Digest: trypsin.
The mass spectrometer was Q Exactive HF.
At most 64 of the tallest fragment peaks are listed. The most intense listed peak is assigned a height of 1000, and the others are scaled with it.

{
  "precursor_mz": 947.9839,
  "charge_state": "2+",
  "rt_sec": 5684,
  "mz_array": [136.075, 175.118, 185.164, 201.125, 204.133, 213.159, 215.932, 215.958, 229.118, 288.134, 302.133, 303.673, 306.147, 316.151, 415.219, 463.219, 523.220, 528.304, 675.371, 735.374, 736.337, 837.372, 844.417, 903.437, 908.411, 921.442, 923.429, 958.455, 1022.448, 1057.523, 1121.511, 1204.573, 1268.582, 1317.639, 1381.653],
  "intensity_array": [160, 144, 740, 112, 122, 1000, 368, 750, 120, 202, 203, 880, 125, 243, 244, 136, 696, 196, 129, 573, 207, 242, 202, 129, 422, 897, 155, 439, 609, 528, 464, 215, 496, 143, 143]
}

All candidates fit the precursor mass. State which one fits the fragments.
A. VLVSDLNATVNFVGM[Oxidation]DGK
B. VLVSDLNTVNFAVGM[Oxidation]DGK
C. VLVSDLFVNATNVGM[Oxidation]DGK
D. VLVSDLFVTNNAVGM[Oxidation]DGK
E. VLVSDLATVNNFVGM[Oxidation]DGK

VLVSDLFVNATNVGM[Oxidation]DGK, listed as C.

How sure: 0.99
Ion assignments:
* 213.159 = b2+
* 185.164 = a2+
* 523.220 = y5+
* 1022.448 = y10+
* 1057.523 = y11-CH4SO+
* 1268.582 = y12+
* 1121.511 = y11+
* 958.455 = y10-CH4SO+
* 908.411 = y9+
* 415.219 = LVSD internal
* 316.151 = SDL internal
* 837.372 = y8+
* 736.337 = y7+
* 302.133 = y3-NH3+
* 1381.653 = y13+
* 463.219 = SDLF internal
* 204.133 = y2+
* 229.118 = DL internal